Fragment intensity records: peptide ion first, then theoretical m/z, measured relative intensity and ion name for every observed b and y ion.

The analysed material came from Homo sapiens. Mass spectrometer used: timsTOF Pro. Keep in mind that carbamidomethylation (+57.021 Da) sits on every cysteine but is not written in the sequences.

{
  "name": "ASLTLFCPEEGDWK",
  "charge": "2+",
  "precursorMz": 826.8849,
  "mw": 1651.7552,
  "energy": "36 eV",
  "moz": [333.192,373.208,486.292,505.241,633.361,634.283,763.326,793.391,860.378,1020.409,1167.478,1280.562,1320.578,1381.609],
  "rel_int": [601,591,322,591,999,516,279,956,542,478,408,204,311,188],
  "ion": ["y2","b4","b5","y4","b6","y5","y6","b7","y7","y8","y9","y10","b12","y11"]
}

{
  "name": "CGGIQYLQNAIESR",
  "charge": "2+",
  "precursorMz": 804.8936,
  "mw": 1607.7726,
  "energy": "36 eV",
  "moz": [275.081,391.194,504.278,516.224,679.287,689.358,792.371,817.416,920.429,930.500,1093.564,1221.622],
  "rel_int": [653,586,913,989,855,375,836,643,298,547,999,797],
  "ion": ["b3","y3","y4","b5","b6","y6","b7","y7","b8","y8","y9","y10"]
}

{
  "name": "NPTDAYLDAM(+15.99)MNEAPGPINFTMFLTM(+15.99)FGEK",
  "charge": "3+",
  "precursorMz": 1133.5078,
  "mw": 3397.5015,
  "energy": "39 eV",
  "moz": [428.178,627.281,662.278,728.328,741.344,841.412,923.449,961.426,988.481,1119.521,1220.569,1553.625],
  "rel_int": [210,534,640,999,937,552,482,824,990,683,412,201],
  "ion": ["b4","y5","b6","y6","y12^2","y7","y16^2","b9","y8","y9","y10","b14"]
}

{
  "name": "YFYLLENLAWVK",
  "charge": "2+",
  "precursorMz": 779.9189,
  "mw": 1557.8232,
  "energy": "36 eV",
  "moz": [311.139,432.261,474.202,503.298,587.286,616.382,730.425,829.413,859.467,972.551,1085.635,1248.699],
  "rel_int": [598,570,535,584,872,542,999,183,338,851,415,394],
  "ion": ["b2","y3","b3","y4","b4","y5","y6","b6","y7","y8","y9","y10"]
}

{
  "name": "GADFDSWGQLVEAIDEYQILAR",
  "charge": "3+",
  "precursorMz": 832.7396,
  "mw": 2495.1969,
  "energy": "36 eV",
  "moz": [246.156,359.240,472.324,506.188,600.383,763.446,779.299,836.321,892.489,952.499,1007.516,1077.464,1120.600,1176.532],
  "rel_int": [628,395,612,935,975,564,467,684,491,572,572,72,999,403],
  "ion": ["y2","y3","y4","b5","y5","y6","b7","b8","y7","y16^2","y8","b10","y9","b11"]
}